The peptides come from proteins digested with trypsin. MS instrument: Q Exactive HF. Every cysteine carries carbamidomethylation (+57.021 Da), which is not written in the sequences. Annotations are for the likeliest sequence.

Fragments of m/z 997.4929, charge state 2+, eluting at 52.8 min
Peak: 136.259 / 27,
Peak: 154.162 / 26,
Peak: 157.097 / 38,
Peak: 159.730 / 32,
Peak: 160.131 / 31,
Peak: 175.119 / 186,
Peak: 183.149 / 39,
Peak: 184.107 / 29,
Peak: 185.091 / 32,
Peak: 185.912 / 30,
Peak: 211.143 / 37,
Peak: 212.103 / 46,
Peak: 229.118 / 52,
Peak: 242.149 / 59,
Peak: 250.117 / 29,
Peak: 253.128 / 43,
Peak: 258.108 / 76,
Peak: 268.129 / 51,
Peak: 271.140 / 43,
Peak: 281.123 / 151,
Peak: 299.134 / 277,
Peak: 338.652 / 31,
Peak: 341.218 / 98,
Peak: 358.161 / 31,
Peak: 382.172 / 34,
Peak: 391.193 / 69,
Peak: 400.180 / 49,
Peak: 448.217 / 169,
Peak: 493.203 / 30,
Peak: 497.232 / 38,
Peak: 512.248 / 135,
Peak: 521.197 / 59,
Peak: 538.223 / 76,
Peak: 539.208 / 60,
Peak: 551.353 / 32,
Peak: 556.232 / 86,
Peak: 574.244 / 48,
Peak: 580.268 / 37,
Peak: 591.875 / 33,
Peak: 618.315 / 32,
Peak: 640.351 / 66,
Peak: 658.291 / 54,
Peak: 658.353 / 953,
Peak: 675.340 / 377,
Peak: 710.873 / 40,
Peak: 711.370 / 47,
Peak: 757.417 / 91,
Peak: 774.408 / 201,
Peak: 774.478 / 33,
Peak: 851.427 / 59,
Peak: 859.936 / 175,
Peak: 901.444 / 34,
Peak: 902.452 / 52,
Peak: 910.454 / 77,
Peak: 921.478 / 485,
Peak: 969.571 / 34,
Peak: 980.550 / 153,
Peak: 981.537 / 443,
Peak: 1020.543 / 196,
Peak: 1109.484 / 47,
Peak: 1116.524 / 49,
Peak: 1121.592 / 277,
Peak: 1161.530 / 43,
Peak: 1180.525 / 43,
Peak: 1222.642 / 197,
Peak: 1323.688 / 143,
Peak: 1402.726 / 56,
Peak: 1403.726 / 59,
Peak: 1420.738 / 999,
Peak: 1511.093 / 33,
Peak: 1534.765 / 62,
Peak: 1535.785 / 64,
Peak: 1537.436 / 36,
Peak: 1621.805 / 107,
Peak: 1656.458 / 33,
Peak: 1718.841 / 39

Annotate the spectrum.
y1 = 175.119; y3 = 391.193; y5 = 618.315; y6 = 675.340; y7 = 774.408; y8 = 921.478; y9 = 1020.543; y10 = 1121.592; y11 = 1222.642; y12 = 1323.688; y13 = 1420.738; y13²⁺ = 710.873; y14 = 1534.765; y15 = 1621.805; y16²⁺ = 859.936; y17²⁺ = 910.454; b6 = 574.244; y13-H2O = 1402.726; y13-NH3 = 1403.726; y16-NH3²⁺ = 851.427; b3-H2O = 258.108; b6-H2O = 556.232; int. VG = 157.097; int. NP-CO = 184.107; int. PS = 185.091; int. NP = 212.103; int. VGN = 271.140; int. PSN-H2O = 281.123; int. PSN = 299.134; int. TPSN = 400.180; int. PSNPT = 497.232; y13²⁺ M+1 = 711.370

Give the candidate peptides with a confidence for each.
SSTPSNPTTTVFVGNITDR (0.99)

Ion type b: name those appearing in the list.
b6.